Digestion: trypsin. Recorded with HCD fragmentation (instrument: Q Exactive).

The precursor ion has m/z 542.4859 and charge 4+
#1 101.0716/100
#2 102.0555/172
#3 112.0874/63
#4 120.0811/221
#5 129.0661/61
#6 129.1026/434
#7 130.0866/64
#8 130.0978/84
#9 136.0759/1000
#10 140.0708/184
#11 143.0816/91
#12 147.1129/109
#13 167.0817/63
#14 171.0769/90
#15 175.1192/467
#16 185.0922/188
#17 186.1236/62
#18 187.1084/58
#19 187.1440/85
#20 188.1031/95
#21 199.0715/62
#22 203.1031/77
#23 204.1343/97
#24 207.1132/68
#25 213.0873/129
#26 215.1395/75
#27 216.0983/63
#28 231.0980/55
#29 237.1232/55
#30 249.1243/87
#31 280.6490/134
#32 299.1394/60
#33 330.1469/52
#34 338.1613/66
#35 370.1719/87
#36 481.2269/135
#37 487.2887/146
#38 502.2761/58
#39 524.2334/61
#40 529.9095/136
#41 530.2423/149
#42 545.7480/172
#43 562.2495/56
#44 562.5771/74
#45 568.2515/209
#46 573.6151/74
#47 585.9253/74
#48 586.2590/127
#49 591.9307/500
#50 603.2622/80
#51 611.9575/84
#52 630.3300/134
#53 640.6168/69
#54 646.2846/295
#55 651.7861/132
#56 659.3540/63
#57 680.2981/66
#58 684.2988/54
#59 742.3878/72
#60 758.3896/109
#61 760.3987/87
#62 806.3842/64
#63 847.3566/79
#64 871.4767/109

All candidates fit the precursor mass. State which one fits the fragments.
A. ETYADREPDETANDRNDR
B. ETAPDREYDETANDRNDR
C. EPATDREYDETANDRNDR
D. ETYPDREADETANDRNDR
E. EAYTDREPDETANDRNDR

ETYADREPDETANDRNDR, option A.

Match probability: 99%
Labelled peaks:
175.1192  y1
280.6490  y4^2
338.1613  y5^2
481.2269  y8^2
545.7480  y9^2
603.2622  y10^2
651.7861  y11^2
529.9095  y13^3
568.2515  y14^3
591.9307  y15^3
646.2846  y16^3
231.0980  b2
213.0873  b2-H2O
847.3566  b7-H2O
102.0555  a1
203.1031  a2
112.0874  immonium R-NH3
136.0759  immonium Y
530.2423  y13^3 M+1